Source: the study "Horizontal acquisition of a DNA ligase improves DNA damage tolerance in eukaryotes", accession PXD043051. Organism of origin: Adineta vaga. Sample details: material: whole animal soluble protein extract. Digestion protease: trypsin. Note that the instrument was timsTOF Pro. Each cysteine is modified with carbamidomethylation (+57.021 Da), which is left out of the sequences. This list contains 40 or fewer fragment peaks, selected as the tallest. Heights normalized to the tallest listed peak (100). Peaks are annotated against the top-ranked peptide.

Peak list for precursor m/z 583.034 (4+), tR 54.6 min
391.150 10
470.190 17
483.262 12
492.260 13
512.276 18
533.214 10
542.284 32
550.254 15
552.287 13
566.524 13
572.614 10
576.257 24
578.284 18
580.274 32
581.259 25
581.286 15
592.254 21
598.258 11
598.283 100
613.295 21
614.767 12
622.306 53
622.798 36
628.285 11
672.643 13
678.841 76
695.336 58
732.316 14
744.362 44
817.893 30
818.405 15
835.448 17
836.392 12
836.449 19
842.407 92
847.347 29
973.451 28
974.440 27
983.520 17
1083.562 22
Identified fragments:
512.276 y4
835.448 y7
1083.562 y9
542.284 y9^2+
622.306 y10^2+
678.841 y11^2+
744.362 y12^2+
817.893 y13^2+
483.262 b4
598.283 b5
695.336 b6
842.407 b7
973.451 b8
818.405 y7-NH3
613.295 y10-H2O^2+
580.274 b5-H2O
581.259 b5-NH3
614.767 b10-H2O^2+
470.190 int PEQD
Top hit: KPEQDPFMLCTFSHVDHLK
Estimated confidence: 99%
Lower-ranked matches: -
Mods: only the fixed ones; Formula: C104H157N27O30S2; Theoretical neutral mass: 2328.1031 Da; Share of listed intensity explained: 67%; Bonds covered: 9 of 18; Stretches of unproven order: K1-Q4, T11-F12, S13-V15, D16-K19